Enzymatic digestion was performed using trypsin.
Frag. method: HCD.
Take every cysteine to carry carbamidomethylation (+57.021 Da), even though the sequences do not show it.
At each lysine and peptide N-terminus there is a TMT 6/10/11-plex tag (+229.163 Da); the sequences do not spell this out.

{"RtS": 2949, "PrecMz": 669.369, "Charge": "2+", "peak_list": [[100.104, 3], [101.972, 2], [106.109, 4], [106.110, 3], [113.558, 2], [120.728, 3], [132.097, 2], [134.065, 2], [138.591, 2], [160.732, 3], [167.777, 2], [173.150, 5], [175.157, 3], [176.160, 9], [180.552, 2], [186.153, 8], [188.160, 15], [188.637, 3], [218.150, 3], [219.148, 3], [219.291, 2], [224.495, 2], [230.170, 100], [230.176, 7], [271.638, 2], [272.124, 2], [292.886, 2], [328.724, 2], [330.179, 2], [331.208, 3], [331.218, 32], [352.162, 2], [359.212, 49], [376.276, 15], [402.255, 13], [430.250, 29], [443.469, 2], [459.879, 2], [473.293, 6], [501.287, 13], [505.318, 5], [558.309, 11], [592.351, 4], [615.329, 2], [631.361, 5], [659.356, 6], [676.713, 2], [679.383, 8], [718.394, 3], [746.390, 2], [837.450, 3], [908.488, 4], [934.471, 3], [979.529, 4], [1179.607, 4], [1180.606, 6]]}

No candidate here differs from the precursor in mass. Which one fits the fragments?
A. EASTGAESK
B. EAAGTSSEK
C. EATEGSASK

EAAGTSSEK, choice B.

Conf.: 0.99
Annotated peaks:
intact tag: 230.170
a1: 331.218
b1: 359.212
y1: 376.276
a2: 402.255
b2: 430.250
a3: 473.293
b3: 501.287
y2: 505.318
b4: 558.309
y3: 592.351
a5: 631.361
b5: 659.356
y4: 679.383
a6: 718.394
b6: 746.390
y6: 837.450
y7: 908.488
y8: 979.529